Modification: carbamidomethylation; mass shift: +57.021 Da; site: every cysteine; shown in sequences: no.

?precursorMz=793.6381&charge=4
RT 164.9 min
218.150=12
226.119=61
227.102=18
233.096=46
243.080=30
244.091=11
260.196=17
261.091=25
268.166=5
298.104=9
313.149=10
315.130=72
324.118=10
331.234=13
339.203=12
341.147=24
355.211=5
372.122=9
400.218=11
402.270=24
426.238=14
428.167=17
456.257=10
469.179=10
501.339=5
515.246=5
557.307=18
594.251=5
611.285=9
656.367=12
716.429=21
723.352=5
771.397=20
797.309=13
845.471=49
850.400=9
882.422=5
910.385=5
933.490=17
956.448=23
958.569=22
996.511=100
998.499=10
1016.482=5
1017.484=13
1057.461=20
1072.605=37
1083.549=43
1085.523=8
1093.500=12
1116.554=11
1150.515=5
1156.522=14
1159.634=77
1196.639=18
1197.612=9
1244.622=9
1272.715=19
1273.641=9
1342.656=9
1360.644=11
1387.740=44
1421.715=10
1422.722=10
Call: EMEPLGWIHTQPNESPQLSPQDVTTHAK at M+1 [90%]
Elemental formula: C138H212N38O46S; Theoretical neutral mass: 3169.5139 Da; Backbone bonds with an ion: 14 of 27; Protein match: Pre-mRNA-processing-splicing factor 8 (PRPF8, Q6P2Q9); Location: 2171-2198; Species: Homo sapiens; Precursor neutral mass: 3170.523 Da (M+1 peak); Order taken from the database: E1-M2, E3-P4, L5-I8, T10-S15, P16-Q17, P20-Q21, A27-K28
Interpreted peaks: 218.150 y2, 355.211 y3, 456.257 y4, 557.307 y5, 656.367 y6, 771.397 y7, 996.511 y9, 1083.549 y10, 1196.639 y11, 1421.715 y13, 1342.656 y24²⁺, 261.091 b2, 956.448 b8, 1093.500 b9, 882.422 y8-NH3, 243.080 b2-H2O, 372.122 b3-H2O, 469.179 b4-H2O, 233.096 a2, 268.166 internal PLG, 313.149 internal SPQ, 339.203 internal PQL, 341.147 internal PNE, 1422.722 y13+i

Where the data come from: This one is from Homo sapiens. Conditions of this sample: material: cell line; strain: OVCAR3. Digestion of the proteins employed trypsin. How were the ions fragmented? By HCD.